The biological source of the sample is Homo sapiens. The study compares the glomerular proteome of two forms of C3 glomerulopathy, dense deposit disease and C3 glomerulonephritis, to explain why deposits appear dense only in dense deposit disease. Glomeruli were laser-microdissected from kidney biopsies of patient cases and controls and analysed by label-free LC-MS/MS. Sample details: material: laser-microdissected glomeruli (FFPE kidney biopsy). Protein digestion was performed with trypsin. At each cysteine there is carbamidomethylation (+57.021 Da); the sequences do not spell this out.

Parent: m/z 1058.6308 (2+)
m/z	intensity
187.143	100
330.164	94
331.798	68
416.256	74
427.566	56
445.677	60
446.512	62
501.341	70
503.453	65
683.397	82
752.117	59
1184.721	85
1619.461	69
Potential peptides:
* TIDLYTLLLEDILVLLQK: 0.60
Neutral mass: 2115.247 Da
What each peak is: 187.14 is a2 | 330.16 is b3 | 501.34 is y4